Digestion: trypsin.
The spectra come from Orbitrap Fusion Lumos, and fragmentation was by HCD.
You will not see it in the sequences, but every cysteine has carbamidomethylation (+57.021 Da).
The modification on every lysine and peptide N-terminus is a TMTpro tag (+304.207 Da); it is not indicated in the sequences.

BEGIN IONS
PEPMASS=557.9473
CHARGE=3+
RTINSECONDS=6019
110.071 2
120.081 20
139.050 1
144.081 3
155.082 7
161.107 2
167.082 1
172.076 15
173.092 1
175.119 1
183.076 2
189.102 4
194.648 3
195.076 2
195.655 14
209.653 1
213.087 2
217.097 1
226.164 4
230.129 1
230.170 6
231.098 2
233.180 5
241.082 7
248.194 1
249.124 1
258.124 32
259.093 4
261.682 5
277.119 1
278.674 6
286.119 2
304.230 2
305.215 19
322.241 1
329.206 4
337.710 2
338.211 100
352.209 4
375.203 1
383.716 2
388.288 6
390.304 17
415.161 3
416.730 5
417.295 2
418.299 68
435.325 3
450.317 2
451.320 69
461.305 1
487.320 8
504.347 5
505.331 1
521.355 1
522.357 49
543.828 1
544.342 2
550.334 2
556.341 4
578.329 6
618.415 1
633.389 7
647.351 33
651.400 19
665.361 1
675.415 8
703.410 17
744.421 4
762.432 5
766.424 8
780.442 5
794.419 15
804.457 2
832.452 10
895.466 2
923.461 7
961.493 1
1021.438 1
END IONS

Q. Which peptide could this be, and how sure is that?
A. ICS[Phospho]FEEAK, confident

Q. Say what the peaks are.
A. immonium F at 120.081; y1^2+ at 226.164; int EE-28 at 231.098; int EE-18 at 241.082; int FE-28 at 249.124; int EE at 259.093; y2^2+ at 261.682; int FE at 277.119; cleaved tag at 305.215; a1 at 390.304; b1 at 418.299; y1 at 451.320; y2-18 at 504.347; y2-17 at 505.331; y2 at 522.357; a2 at 550.334; b2 at 578.329; y3-18 at 633.389; b3-98 at 647.351; y3 at 651.400; y4-18 at 762.432; y4 at 780.442; b4-98 at 794.419; b5-98 at 923.461; b5 at 1021.438